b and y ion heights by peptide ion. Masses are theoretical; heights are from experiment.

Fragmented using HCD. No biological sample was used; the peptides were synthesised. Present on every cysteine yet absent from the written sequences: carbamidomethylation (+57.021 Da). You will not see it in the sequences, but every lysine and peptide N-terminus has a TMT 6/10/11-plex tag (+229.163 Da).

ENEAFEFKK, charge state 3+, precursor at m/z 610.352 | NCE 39
359.213	85	b1
367.270	21	y2++
376.276	100	y1
440.805	81	y3++
473.256	34	b2
505.326	29	y4++
578.860	25	y5++
602.298	71	b3
614.379	57	y6++
673.335	44	b4
678.900	13	y7++
727.390	22	b8++
733.534	12	y2
735.922	46	y8++
820.404	22	b5
880.602	13	y3
949.446	33	b6
1009.645	11	y4
1096.515	10	b7
1156.713	8	y5
1227.750	4	y6

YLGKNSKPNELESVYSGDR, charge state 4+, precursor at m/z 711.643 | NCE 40
175.119	100	y1
290.146	3	y2
347.167	8	y3
393.234	31	b1
434.199	17	y4
460.802	5	b4++
493.648	17	b7+++
506.318	12	b2
517.824	6	b5++
525.999	1	b8+++
561.340	8	b6++
563.339	5	b3
564.013	11	b9+++
597.263	27	y5
607.028	40	b10+++
644.722	15	b11+++
687.736	29	b12+++
696.331	11	y6
716.747	25	b13+++
739.969	8	b7++
749.770	5	b14+++
780.085	3	y17+++
783.363	39	y7
804.124	2	b15+++
817.780	6	y18+++
845.516	3	b9++
861.947	4	y13++
890.484	15	b18+++
905.463	3	y14++
910.038	5	b10++
912.406	26	y8
920.597	2	b4
962.484	3	y15++
966.580	4	b11++
1025.490	20	y9
1031.101	4	b12++
1034.640	3	b5
1074.617	6	b13++
1121.672	3	b6
1154.532	8	y10
1169.624	2	y17++
1268.575	8	y11
1365.628	32	y12

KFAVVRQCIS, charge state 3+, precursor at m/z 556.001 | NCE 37
106.050	19	y1
219.134	14	y2
294.218	73	b1++
367.752	43	b2++
403.270	55	b3++
452.805	100	b4++
502.339	79	b5++
580.389	46	b6++
587.428	15	b1
644.419	33	b7++
663.324	10	y5
724.434	19	b8++
762.393	18	y6
861.461	28	y7
904.602	11	b4
932.498	26	y8
1079.567	33	y9

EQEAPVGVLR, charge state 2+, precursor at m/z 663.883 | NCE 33
175.119	100	y1
272.184	3	y5++
288.203	10	y2
320.711	2	y6++
359.213	64	b1
387.271	3	y3
444.293	8	y4
487.271	26	b2
543.361	2	y5
616.314	67	b3
640.414	38	y6
687.351	96	b4
711.451	70	y7
784.404	5	b5
840.494	21	y8
883.472	24	b6
940.494	46	b7
968.552	35	y9
1039.562	39	b8
1152.646	21	b9

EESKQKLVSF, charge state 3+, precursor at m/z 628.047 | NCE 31
166.086	20	y1
253.118	30	y2
359.213	40	b1
466.776	20	b4++
488.255	60	b2
530.806	30	b5++
654.426	20	y7++
697.942	100	y8++
709.435	30	b6++
762.464	90	y9++
765.977	30	b7++
815.511	30	b8++
822.529	20	y5
859.027	10	b9++
950.587	30	y6

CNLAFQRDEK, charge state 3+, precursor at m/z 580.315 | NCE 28
376.276	58	y1
388.727	15	y4++
390.201	18	b1
452.756	11	y5++
504.244	26	b2
505.318	79	y2
526.290	12	y6++
560.300	68	b7++
561.809	24	y7++
617.328	50	b3
617.814	100	b8++
620.345	76	y3
675.372	30	y9++
682.335	39	b9++
688.365	76	b4
835.433	21	b5
963.492	8	b6

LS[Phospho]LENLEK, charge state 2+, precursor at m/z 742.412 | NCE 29
343.254	70	b1
376.276	100	y1
505.318	40	y2
510.253	32	b2
618.402	34	y3
623.337	16	b3
732.445	62	y4
752.379	33	b4
861.488	47	y5
866.422	13	b5
974.572	67	y6
979.506	11	b6
1108.549	16	b7
1141.570	14	y7

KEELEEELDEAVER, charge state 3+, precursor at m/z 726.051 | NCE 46
175.119	100	y1
294.218	9	b1++
304.162	13	y2
358.739	33	b2++
403.230	8	y3
423.260	72	b3++
474.267	41	y4
479.802	23	b4++
544.324	52	b5++
587.428	8	b1
603.310	69	y5
608.845	51	b6++
673.366	54	b7++
716.471	7	b2
718.337	14	y6
729.908	6	b8++
787.422	33	b9++
831.421	13	y7
845.513	11	b3
851.943	2	b10++
958.597	4	b4
960.463	8	y8
1087.640	5	b5
1089.506	7	y9
1216.682	3	b6
1218.548	4	y10
1331.633	4	y11
1345.725	2	b7
1460.675	2	y12
1589.718	2	y13

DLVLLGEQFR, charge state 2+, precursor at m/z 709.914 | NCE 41
175.119	51	y1
322.187	11	y2
345.197	100	b1
450.246	28	y3
458.281	69	b2
557.350	88	b3
579.289	3	y4
636.310	17	y5
670.434	67	b4
749.394	14	y6
783.518	17	b5
840.539	15	b6
862.478	18	y7
961.547	13	y8
969.582	10	b7
1074.631	32	y9
1097.640	2	b8

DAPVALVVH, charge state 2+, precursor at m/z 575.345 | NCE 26
156.077	100	y1
255.145	49	y2
345.197	3	b1
354.214	9	y3
416.234	7	b2
467.298	2	y4
538.335	2	y5
612.355	9	b4
683.393	46	b5
734.456	2	y7
796.477	76	b6
805.493	2	y8
895.545	98	b7
994.613	92	b8

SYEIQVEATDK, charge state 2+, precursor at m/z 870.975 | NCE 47
317.202	83	b1
376.276	56	y1
480.266	42	b2
491.303	9	y2
592.350	6	y3
609.308	100	b3
663.387	6	y4
722.392	21	b4
792.430	3	y5
850.451	17	b5
891.498	2	y6
949.519	3	b6
1078.562	2	b7

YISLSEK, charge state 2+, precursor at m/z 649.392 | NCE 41
376.276	47	y1
393.234	100	b1
505.318	22	y2
506.318	46	b2
592.350	49	y3
593.350	56	b3
705.434	22	y4
706.434	22	b4
792.466	50	y5
793.466	23	b5
905.551	29	y6
922.508	11	b6